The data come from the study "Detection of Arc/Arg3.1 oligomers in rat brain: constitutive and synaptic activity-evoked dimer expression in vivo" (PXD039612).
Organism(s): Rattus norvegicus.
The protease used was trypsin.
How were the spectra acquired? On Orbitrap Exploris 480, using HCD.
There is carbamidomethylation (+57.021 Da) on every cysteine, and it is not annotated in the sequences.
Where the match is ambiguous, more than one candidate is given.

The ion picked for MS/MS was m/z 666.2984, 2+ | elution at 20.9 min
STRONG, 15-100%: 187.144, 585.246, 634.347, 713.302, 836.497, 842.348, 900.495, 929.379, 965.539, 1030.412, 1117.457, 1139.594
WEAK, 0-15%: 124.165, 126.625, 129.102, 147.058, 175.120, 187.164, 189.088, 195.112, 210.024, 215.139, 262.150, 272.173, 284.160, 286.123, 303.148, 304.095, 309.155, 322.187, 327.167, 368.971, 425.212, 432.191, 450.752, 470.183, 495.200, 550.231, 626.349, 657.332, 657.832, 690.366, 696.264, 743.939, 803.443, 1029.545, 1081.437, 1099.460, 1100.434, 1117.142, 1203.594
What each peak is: y1+ +R = 175.120, y2+ +S = 262.150, y3+ +Y = 425.212, y4+ +C = 585.246, y5+ +Q = 713.302, y6+ +E = 842.348, y7+ +S = 929.379, y8+ +T = 1030.412, y9+ +S = 1117.457, b2+ +TL = 215.139, y9-H2O+ = 1099.460, y9-NH3+ = 1100.434, y9-H2O++ = 550.231, b3-H2O+ = 284.160, a2+ = 187.144, int ST = 189.088
ID: TLSTSEQCYSR, high, 99%
Modified residues: only the fixed ones
Elemental formula: C53H86N16O22S
Error: -0.1 ppm
Cleavages seen: 9 of 10
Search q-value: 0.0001
Neutral mass: 1330.582 Da
Residues whose order the peaks leave open: T1-L2